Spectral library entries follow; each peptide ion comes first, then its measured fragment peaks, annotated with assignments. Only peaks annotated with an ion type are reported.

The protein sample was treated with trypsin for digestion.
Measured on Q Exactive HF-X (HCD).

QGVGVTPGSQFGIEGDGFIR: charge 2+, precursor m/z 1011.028
• 129.104 (10) = int. GV-CO
• 157.100 (6) = int. GV
• 175.122 (14) = y1
• 186.090 (10) = b2
• 201.127 (6) = int. VT
• 240.138 (9) = int. GVT-H2O
• 258.148 (8) = int. GVT
• 261.161 (4) = int. FI
• 268.133 (10) = b3-NH3
• 285.158 (23) = b3
• 313.192 (8) = int. GVGV
• 324.171 (4) = b4-H2O
• 325.155 (24) = b4-NH3
• 342.182 (14) = b4
• 413.257 (12) = a5
• 423.242 (6) = b5-H2O
• 424.224 (15) = b5-NH3
• 441.251 (10) = b5
• 492.300 (30) = y4
• 514.306 (8) = a6
• 524.291 (17) = b6-H2O
• 525.275 (33) = b6-NH3
• 542.301 (10) = b6
• 664.351 (15) = y6
• 740.376 (39) = y14^2
• 790.900 (19) = y15^2
• 793.395 (15) = y7
• 906.484 (4) = y8
• 963.502 (16) = y9
• 1002.018 (42) = precursor-H2O^2
• 1110.569 (16) = y10
• 1238.636 (7) = y11
• 1382.691 (9) = y13
• 1479.744 (100) = y14
• 1580.794 (31) = y15
• 1736.888 (10) = y17
Confidence in the match: 99%